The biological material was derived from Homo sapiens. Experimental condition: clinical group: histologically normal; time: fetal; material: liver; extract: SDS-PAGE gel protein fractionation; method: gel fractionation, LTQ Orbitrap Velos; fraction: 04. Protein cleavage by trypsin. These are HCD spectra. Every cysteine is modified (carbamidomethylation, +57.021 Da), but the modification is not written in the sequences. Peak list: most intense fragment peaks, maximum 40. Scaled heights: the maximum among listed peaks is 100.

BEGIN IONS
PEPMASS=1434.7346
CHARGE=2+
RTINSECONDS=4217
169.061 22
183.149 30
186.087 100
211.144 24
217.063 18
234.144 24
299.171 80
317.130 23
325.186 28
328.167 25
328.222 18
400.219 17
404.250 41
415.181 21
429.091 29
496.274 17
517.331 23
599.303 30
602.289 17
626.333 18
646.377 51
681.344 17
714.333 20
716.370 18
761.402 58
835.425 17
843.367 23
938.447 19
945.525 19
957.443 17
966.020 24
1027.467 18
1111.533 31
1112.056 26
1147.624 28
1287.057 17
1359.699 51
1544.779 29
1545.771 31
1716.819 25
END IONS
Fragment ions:
m/z 234.144: y2
m/z 404.250: y4
m/z 517.331: y5
m/z 646.377: y6
m/z 761.402: y7
m/z 945.525: y9
m/z 1147.624: y11
m/z 1359.699: y13
m/z 1544.779: y16
m/z 1716.819: y18
m/z 186.087: b2
m/z 299.171: b3
m/z 169.061: b2-NH3
m/z 496.274: b5-NH3
m/z 626.333: b6-H2O
m/z 183.149: int PI-CO
m/z 211.144: int PI
m/z 317.130: int MAN
m/z 325.186: int NPI
m/z 328.222: int ILT
m/z 415.181: int PDTT
m/z 599.303: int PDTTAL
m/z 1545.771: y16 iso1
Hits:
  GQILTMANPIIGN(+0.98)GGAPDTTALDELGLSK (0.90)
Modifications: deamidation on N13
Chemical formula: C123H206N32O44S
Mass error: -1.4 ppm
Matched intensity: 69%
Backbone bonds with an ion: 12 of 28
From protein: Carbamoyl-phosphate synthase [ammonia], mitochondrial (CPS1, P31327)
Protein's organism: Homo sapiens